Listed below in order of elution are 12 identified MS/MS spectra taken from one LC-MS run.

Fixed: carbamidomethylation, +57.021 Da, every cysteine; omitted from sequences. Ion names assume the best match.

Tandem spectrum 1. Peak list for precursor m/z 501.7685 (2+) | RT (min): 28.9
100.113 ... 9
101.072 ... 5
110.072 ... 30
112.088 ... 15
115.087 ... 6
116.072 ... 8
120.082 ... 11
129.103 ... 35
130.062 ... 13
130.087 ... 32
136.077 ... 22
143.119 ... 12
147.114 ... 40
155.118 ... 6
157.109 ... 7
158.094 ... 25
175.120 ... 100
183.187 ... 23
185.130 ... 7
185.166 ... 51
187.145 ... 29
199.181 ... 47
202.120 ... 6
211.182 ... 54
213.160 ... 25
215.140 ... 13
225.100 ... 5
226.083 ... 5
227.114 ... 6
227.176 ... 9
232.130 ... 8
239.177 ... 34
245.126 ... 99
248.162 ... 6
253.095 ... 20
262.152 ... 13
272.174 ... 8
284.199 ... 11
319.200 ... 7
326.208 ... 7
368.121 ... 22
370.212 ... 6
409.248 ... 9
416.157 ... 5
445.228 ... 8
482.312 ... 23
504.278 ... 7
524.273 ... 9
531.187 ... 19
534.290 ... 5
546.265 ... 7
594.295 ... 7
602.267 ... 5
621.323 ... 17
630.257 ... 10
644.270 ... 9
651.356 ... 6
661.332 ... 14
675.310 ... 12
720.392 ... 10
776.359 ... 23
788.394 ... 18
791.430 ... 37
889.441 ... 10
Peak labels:
- 147.114: y1 +K
- 409.248: y3 +YV
- 524.273: y4 +D
- 661.332: y5 +H
- 776.359: y6 +D
- 889.441: y7 +I
- 445.228: y7^2+
- 227.176: b2 +II
- 594.295: b5 +DHD
- 129.103: y1-H2O
- 130.087: y1-NH3
- 199.181: a2
- 368.121: internal DHD
- 416.157: internal HDY
- 531.187: internal DHDY
- 110.072: immonium H
- 136.077: immonium Y
Proposed sequence: IIDHDYVK - very strong, 99%
Backbone bonds with an ion: 6 of 7
Observed mass: 1001.522 Da

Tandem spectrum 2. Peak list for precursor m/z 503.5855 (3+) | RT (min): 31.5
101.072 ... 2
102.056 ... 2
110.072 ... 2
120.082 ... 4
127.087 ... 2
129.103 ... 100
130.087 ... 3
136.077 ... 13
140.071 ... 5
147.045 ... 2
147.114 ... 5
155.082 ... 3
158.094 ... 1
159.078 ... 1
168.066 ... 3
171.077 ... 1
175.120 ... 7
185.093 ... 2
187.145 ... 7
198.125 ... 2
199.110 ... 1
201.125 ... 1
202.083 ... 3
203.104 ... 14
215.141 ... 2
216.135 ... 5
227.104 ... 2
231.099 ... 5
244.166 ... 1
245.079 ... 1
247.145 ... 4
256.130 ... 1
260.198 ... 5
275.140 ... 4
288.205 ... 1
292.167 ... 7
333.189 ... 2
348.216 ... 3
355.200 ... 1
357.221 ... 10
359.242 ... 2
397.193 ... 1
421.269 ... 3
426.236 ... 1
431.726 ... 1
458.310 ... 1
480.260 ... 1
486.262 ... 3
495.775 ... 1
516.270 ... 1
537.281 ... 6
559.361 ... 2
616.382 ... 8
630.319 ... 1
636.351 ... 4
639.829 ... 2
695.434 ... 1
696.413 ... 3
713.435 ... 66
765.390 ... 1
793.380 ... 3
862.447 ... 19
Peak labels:
- 175.120: y1 +R
- 333.189: y3 +TG
- 480.260: y4 +F
- 537.281: y5 +G
- 636.351: y6 +V
- 765.390: y7 +E
- 862.447: y8 +P
- 431.726: y8^2+
- 495.775: y9^2+ +K
- 639.829: y12^2+ +SNS
- 231.099: b2 +TE
- 158.094: y1-NH3
- 203.104: a2
- 102.056: immonium E
- 120.082: immonium F
Proposed sequence: TESNSKPEVGFTGR - very strong, 99%
Backbone bonds with an ion: 9 of 13
Observed mass: 1507.735 Da

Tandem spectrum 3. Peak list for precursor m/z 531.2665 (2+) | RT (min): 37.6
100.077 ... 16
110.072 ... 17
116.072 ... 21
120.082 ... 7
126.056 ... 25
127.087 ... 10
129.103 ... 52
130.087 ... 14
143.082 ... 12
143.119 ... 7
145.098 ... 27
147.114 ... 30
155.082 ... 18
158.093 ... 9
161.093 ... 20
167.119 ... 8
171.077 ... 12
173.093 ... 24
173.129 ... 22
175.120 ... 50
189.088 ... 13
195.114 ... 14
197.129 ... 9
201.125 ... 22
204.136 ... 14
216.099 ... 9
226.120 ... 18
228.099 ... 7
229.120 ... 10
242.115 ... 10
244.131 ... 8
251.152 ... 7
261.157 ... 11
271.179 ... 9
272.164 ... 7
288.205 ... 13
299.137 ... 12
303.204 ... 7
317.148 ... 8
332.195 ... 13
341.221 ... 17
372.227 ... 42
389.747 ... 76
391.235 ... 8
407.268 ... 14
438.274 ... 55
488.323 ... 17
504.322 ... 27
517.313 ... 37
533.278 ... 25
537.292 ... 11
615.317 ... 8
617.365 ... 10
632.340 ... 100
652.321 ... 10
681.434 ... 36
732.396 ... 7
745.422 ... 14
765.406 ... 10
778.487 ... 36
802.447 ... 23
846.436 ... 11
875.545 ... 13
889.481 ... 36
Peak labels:
- 175.120: y1 +R
- 288.205: y2 +L
- 617.365: y5 +SLE
- 732.396: y6 +D
- 846.436: y7 +N
- 216.099: b2 +TN
- 158.093: y1-NH3
- 271.179: y2-NH3
Proposed sequence: TNNDSLELR - strong, 90%
Backbone bonds with an ion: 5 of 8
Observed mass: 1060.518 Da

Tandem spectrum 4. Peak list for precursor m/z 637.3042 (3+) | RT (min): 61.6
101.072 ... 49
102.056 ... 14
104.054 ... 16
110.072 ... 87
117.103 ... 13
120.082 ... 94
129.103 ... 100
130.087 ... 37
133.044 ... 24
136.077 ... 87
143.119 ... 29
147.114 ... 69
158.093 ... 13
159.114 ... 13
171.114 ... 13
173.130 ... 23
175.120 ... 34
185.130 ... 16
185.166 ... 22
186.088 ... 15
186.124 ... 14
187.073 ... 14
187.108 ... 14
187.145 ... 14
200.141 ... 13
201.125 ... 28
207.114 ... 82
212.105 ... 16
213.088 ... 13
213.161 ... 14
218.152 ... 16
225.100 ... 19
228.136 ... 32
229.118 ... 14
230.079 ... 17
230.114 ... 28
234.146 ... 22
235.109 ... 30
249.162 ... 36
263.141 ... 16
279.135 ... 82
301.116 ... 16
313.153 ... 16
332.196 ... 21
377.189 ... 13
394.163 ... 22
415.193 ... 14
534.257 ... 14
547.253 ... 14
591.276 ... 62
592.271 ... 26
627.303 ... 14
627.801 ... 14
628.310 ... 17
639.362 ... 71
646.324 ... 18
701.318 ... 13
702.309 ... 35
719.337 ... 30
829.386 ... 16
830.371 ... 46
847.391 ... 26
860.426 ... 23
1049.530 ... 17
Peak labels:
- 147.114: y1 +K
- 218.152: y2 +A
- 332.196: y3 +N
- 534.257: y5 +SD
- 591.276: y6 +G
- 719.337: y7 +Q
- 847.391: y8 +Q
- 235.109: b2 +SF
- 129.103: y1-H2O
- 130.087: y1-NH3
- 200.141: y2-H2O
- 201.125: y2-NH3
- 702.309: y7-NH3
- 829.386: y8-H2O
- 830.371: y8-NH3
- 415.193: y8-H2O^2+
- 547.253: b5-H2O
- 646.324: b6-H2O
- 207.114: a2
- 301.116: internal ADN
- 101.072: immonium Q
- 120.082: immonium F
Proposed sequence: SFTQTVADNVQQGSDNAK - strong, 90%
Backbone bonds with an ion: 8 of 17
Observed mass: 1908.891 Da

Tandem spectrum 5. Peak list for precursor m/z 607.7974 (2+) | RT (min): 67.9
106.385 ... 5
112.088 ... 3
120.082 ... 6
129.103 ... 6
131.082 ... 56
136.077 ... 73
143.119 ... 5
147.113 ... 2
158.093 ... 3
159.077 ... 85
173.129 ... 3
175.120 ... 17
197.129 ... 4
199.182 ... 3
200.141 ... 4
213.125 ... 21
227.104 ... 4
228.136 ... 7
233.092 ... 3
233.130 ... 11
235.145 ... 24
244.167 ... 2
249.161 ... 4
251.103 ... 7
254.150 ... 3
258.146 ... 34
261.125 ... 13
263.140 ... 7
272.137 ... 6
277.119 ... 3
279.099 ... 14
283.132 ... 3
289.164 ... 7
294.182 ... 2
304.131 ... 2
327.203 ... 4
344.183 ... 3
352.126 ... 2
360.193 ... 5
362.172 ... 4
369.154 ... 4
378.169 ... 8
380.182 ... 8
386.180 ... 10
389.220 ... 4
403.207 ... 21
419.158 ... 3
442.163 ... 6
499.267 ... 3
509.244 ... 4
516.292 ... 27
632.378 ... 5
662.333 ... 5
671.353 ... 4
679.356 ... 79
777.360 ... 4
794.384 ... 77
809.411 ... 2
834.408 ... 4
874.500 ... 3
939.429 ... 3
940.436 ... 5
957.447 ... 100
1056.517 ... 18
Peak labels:
- 175.120: y1 +R
- 289.164: y2 +N
- 403.207: y3 +N
- 516.292: y4 +L
- 679.356: y5 +Y
- 794.384: y6 +D
- 957.447: y7 +Y
- 1056.517: y8 +V
- 159.077: b2 +SA
- 258.146: b3 +V
- 158.093: y1-NH3
- 272.137: y2-NH3
- 386.180: y3-NH3
- 499.267: y4-NH3
- 662.333: y5-NH3
- 777.360: y6-NH3
- 939.429: y7-H2O
- 131.082: a2
- 200.141: internal LN-CO
- 228.136: internal LN
- 235.145: internal VY-CO
- 251.103: internal YD-CO
- 263.140: internal VY
- 279.099: internal YD
- 378.169: internal VYD
- 442.163: internal YDY
- 112.088: immonium R-NH3
- 136.077: immonium Y
Proposed sequence: SAVYDYLNNR - very strong, 99%
Backbone bonds with an ion: 8 of 9
Observed mass: 1213.580 Da

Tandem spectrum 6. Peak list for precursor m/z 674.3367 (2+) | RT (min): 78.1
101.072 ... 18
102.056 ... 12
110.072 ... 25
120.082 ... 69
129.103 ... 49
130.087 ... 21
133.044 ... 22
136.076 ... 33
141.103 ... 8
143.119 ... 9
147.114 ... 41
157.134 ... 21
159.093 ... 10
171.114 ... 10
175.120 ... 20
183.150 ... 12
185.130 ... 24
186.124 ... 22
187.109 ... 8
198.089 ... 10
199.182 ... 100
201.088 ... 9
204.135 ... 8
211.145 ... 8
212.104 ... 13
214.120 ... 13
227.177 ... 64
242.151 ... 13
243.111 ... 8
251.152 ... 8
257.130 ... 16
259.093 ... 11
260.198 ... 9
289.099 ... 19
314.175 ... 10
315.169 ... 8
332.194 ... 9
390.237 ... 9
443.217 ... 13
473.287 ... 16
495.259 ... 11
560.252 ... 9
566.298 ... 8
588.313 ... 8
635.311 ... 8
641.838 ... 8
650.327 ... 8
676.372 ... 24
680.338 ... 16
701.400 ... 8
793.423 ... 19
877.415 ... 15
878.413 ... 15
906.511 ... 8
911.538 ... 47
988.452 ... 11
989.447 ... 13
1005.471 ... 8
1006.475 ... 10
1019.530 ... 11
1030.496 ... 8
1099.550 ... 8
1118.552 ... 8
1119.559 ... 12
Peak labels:
- 175.120: y1 +R
- 473.287: y4 +LGQ
- 588.313: y5 +D
- 701.400: y6 +L
- 911.538: y8 +PL
- 289.099: b3 +GAC
- 101.072: a2
- 641.838: precursor-CH4SO^2+
- 133.044: immonium C(cam)
Proposed sequence: GACM[+15.9949]PLLDLGQR via the M+1 peak - strong, 85%
Backbone bonds with an ion: 6 of 11
Observed mass: 1346.659 Da (M+1 peak)
Looks chimeric with: LAEEIINAYQGK, charge 2, m/z 674.86; its peaks: y1 147.114, b2 185.130, y2 204.135, b3 314.175, y3 332.194, b4 443.217, y4 495.259, y5 566.298, y6 680.338, y7 793.423, y8 906.511

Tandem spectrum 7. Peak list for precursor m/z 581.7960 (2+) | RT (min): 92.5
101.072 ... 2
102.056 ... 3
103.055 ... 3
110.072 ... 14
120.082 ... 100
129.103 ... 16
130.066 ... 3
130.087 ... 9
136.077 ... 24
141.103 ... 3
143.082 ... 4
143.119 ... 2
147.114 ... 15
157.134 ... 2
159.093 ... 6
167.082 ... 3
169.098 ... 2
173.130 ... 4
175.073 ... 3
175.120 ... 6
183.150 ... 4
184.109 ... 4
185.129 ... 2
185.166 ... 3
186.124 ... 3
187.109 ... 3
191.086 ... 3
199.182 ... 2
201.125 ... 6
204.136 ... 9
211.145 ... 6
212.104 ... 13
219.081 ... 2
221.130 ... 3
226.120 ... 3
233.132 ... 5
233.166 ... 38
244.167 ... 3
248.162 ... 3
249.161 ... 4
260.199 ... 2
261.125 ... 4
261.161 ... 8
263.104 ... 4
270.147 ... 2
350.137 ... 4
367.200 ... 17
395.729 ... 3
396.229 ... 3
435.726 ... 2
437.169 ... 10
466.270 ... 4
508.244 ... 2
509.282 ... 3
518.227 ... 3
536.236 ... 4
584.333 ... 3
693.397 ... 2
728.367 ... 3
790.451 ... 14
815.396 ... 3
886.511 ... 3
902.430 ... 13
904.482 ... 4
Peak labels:
- 147.114: y1 +K
- 204.136: y2 +G
- 367.200: y3 +Y
- 466.270: y4 +V
- 728.367: y6 +FD
- 815.396: y7 +S
- 902.430: y8 +S
- 261.161: b2 +FL
- 129.103: y1-H2O
- 130.087: y1-NH3
- 186.124: y2-H2O
- 187.109: y2-NH3
- 233.166: a2
- 173.130: internal LS-CO
- 175.073: internal SS
- 201.125: internal LS
- 263.104: internal FD
- 350.137: internal SFD
- 437.169: internal SSFD
- 120.082: immonium F
- 136.077: immonium Y
Proposed sequence: FLSSFDVYGK - very strong, 99%
Backbone bonds with an ion: 7 of 9
Observed mass: 1161.577 Da

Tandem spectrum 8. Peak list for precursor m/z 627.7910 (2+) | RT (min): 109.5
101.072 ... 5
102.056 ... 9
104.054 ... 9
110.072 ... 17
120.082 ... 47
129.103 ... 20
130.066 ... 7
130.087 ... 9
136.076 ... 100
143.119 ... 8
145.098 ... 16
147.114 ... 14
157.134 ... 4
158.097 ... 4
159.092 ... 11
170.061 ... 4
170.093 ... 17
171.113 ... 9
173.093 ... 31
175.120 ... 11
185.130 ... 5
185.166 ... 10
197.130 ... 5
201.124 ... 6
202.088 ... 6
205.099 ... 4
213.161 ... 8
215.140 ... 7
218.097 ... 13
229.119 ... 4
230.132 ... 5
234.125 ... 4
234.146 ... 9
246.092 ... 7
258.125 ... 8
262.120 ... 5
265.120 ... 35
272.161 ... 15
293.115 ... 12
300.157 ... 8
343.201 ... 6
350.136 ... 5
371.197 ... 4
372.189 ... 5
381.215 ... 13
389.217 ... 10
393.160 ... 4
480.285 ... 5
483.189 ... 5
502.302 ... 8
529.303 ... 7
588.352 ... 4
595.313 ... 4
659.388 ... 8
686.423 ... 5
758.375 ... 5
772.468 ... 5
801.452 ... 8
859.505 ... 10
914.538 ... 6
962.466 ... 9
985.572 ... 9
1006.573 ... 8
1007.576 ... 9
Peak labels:
- 147.114: y1 +K
- 234.146: y2 +S
- 381.215: y3 +F
- 480.285: y4 +V
- 595.313: y5 +D
- 758.375: y6 +Y
- 962.466: y8 +GF
- 293.115: b2 +YE
- 350.136: b3 +G
- 129.103: y1-H2O
- 130.087: y1-NH3
- 265.120: a2
- 483.189: internal GFYD
- 102.056: immonium E
- 120.082: immonium F
- 136.076: immonium Y
Proposed sequence: YEGFYDVFSK - very strong, 99%
Backbone bonds with an ion: 8 of 9
Observed mass: 1253.567 Da
Looks chimeric with: NMFSLATQAIR, charge 2, m/z 626.33; its peaks: y1 175.120, b2 246.092, b3 393.160, y5 588.352, y6 659.388, y7 772.468, y8 859.505, y9 1006.573

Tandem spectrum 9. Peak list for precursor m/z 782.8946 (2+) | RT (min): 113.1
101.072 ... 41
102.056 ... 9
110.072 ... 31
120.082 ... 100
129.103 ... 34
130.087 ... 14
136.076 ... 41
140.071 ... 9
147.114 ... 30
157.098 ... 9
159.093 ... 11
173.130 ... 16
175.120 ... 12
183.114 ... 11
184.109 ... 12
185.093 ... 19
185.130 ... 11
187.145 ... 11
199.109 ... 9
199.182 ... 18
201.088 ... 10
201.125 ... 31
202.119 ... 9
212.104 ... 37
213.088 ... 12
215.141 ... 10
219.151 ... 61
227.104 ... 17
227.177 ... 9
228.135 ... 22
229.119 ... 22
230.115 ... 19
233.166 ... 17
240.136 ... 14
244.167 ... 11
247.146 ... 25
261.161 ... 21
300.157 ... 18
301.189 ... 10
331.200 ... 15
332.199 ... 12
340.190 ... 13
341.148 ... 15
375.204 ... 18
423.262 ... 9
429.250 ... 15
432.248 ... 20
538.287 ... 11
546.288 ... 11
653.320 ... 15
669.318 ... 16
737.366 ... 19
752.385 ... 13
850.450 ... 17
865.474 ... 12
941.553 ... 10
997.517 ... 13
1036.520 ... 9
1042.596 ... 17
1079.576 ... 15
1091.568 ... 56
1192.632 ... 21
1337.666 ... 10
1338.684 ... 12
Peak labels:
- 175.120: y1 +R
- 737.366: y6
- 850.450: y7 +L
- 997.517: y8 +F
- 1337.666: y11 +PNE
- 228.135: b2 +LN
- 102.056: immonium E
- 120.082: immonium F
Proposed sequence: LNPNEFLTLTSCR - strong, 90%
Backbone bonds with an ion: 5 of 12
Observed mass: 1563.775 Da

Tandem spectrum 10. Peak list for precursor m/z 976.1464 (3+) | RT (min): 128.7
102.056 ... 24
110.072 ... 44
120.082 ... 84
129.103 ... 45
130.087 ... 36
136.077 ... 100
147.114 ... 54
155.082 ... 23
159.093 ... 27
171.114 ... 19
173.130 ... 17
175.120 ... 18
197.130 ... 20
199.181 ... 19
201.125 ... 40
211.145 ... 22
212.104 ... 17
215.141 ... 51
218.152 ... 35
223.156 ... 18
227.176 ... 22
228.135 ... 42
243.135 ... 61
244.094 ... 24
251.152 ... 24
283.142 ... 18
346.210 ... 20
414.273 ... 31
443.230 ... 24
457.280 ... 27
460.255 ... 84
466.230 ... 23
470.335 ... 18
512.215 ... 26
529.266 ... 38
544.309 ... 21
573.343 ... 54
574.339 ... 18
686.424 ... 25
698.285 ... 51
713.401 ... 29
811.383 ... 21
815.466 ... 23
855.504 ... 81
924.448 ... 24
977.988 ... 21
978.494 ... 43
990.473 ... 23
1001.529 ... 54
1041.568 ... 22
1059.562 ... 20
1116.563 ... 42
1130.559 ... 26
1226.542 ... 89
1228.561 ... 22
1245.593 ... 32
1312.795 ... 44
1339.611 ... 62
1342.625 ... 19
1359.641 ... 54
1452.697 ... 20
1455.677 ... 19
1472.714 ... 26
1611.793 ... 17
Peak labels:
- 147.114: y1 +K
- 457.280: y4 +PNV
- 544.309: y5 +S
- 855.504: y8 +PLT
- 1041.568: y9 +W
- 990.473: b8
- 1339.611: b11 +FSD
- 129.103: y1-H2O
- 130.087: y1-NH3
- 1226.542: b21-H2O^2+
- 102.056: immonium E
- 110.072: immonium H
- 120.082: immonium F
- 136.077: immonium Y
- 159.093: immonium W
Proposed sequence: YLNEHGYIFSDPGTYQWPLTSPNVK - strong, 90%
Backbone bonds with an ion: 7 of 24
Observed mass: 2925.417 Da

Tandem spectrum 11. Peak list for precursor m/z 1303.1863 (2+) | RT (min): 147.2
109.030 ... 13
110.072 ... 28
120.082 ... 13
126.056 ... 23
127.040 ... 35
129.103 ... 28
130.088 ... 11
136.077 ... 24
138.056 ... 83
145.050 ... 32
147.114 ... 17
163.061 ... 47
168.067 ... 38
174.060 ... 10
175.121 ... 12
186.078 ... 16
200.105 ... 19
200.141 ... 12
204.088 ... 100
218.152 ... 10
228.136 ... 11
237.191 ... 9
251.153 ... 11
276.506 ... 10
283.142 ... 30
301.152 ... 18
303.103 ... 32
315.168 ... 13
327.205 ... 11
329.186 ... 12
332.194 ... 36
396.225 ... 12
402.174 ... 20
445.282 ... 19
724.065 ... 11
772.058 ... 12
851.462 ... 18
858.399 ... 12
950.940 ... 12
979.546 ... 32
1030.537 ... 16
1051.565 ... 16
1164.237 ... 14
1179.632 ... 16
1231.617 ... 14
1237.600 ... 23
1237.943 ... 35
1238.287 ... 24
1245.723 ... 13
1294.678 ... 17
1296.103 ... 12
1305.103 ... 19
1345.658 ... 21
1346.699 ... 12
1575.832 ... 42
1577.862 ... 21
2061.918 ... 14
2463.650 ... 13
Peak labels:
- 147.114: y1 +K
- 218.152: y2 +A
- 332.194: y3 +N
- 445.282: y4 +I
- 851.462: y8
- 1051.565: y10 +SI
- 1179.632: y11 +Q
- 1575.832: y14 +PWL
- 200.105: b2 +AQ
- 301.152: b3 +T
- 129.103: y1-H2O
- 130.088: y1-NH3
- 200.141: y2-H2O
- 315.168: y3-NH3
- 1030.537: y18-H2O^2+
- 283.142: b3-H2O
- 396.225: b4-H2O
- 1294.678: precursor-NH3^2+
- 329.186: internal TIN
- 120.082: immonium F
Proposed sequence: AQTINNMEKPWLQSIFSTAINAK - strong, 90%
Backbone bonds with an ion: 10 of 22
Observed mass: 2604.358 Da

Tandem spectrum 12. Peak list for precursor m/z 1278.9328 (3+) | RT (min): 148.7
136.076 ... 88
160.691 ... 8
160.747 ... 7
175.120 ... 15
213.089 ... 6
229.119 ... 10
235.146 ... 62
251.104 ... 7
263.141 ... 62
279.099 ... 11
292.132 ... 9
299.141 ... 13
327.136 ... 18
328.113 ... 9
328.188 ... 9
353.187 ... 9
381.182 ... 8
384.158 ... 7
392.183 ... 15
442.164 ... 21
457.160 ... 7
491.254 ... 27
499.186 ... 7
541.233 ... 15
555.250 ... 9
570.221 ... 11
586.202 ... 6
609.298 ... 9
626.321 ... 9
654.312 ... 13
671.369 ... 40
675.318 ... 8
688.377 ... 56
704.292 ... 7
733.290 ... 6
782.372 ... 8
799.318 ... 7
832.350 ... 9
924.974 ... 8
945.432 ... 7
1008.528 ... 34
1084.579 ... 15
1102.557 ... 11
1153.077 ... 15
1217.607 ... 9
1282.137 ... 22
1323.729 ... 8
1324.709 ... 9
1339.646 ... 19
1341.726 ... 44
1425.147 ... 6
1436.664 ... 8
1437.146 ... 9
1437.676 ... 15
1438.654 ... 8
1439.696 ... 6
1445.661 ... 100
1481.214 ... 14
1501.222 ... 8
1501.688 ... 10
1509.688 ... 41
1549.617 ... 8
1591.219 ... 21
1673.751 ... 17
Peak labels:
- 175.120: y1 +R
- 688.377: y6
- 1084.579: y10
- 1341.726: y12 +TR
- 671.369: y12^2+
- 1008.528: y18^2+
- 1102.557: y20^2+ +GM
- 1153.077: y21^2+ +T
- 1217.607: y22^2+ +E
- 1282.137: y23^2+ +E
- 1339.646: y24^2+ +D
- 1445.661: y26^2+ +PD
- 1481.214: y27^2+ +A
- 1509.688: y28^2+ +G
- 1591.219: y29^2+ +Y
- 263.141: b2 +YV
- 491.254: b4 +ID
- 654.312: b5 +Y
- 945.432: b8 +YGA
- 1323.729: y12-H2O
- 1324.709: y12-NH3
- 1436.664: y26-H2O^2+
- 1437.146: y26-NH3^2+
- 1501.222: y28-NH3^2+
- 235.146: a2
- 626.321: a5
- 213.089: internal PD
- 229.119: internal ID
- 251.104: internal DY-CO
- 279.099: internal DY
- 292.132: internal YGA
- 299.141: internal YY-CO
- 327.136: internal YY
- 328.113: internal PDD
- 328.188: internal VID
- 384.158: internal YYG
- 392.183: internal IDY
- 442.164: internal DYY
- 457.160: internal PDDE
- 499.186: internal DYYG
- 555.250: internal IDYY
- 586.202: internal PDDEE
- 675.318: internal PAFMLD
- 136.076: immonium Y
Proposed sequence: YVIDYYGAPDDEETGMPAFMLDTRPALDNLTNAR - strong, 90%
Backbone bonds with an ion: 16 of 33
Observed mass: 3833.777 Da

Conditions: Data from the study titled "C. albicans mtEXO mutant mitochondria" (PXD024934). The biological material was derived from Candida albicans. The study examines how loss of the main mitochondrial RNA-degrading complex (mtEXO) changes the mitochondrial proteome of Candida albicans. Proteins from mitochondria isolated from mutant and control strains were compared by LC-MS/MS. Sample details: material: isolated mitochondria; extract: FASP trypsin digest. Protein cleavage by trypsin. For these measurements the instrument was LTQ Orbitrap Elite and fragmentation was done by HCD.